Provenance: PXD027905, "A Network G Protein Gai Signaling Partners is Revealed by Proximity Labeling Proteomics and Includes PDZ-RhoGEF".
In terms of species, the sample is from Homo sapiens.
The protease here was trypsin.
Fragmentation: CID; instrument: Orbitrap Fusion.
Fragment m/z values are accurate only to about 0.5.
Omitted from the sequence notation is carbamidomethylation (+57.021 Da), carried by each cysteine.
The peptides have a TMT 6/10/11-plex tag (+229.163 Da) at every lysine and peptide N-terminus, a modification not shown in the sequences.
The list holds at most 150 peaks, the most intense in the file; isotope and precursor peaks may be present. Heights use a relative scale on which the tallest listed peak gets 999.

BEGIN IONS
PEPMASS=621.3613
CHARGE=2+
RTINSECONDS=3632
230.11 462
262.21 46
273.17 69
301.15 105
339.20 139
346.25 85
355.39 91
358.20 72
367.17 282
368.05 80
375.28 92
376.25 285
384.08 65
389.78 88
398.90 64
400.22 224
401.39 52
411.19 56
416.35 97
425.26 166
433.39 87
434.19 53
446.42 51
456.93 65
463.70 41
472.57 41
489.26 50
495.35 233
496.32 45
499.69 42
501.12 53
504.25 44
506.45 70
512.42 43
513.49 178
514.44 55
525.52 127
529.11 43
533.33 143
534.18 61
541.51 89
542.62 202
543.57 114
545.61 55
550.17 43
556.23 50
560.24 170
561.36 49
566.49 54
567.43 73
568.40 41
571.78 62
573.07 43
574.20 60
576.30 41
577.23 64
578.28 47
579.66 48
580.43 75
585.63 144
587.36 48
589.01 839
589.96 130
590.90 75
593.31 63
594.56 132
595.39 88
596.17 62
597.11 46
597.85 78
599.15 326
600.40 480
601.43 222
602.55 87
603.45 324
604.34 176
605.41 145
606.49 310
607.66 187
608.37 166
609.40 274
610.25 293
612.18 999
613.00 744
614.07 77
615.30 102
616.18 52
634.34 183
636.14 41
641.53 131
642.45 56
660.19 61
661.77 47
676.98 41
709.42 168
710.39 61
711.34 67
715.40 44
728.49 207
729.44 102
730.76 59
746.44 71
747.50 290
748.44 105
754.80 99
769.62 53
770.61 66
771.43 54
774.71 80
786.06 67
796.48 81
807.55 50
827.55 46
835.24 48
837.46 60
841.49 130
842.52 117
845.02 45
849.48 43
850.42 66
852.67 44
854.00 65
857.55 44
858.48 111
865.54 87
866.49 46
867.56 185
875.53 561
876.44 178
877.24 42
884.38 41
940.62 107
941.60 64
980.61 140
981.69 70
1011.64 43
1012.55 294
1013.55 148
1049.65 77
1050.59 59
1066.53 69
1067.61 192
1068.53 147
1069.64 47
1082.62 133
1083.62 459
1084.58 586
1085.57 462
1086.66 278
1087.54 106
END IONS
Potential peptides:
1. HQLTSALSR	99%
Mods: only the fixed ones
Calculated monoisotopic mass: 1240.7091 Da
Intensity explained: 25%
Cleavages seen: 8 of 8
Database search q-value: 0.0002
Protein: Low-density lipoprotein receptor-related protein 12 (LRP12, Q9Y561)
Organism: Homo sapiens
Neutral mass: 1240.708 Da
Residues whose order the peaks leave open: none
Interpreted peaks:
y2: 262.21
y3: 375.28
y5: 533.33
y6: 634.34
y7: 747.50
y8: 875.53
b1: 367.17
b2: 495.35
b3: 608.37
b4: 709.42
b5: 796.48
b6: 867.56
b7: 980.61
b8: 1067.61
y3-NH3: 358.20
y8-H2O: 857.55
y8-NH3: 858.48
b6-H2O: 849.48
b8-H2O: 1049.65
a1: 339.20
a3: 580.43
precursor-H2O²⁺: 612.18
b1 isotope: 368.05
b2 isotope: 496.32
y5 isotope: 534.18
b4 isotope: 710.39
y7 isotope: 748.44
y8 isotope: 876.44
b7 isotope: 981.69
b8 isotope: 1068.53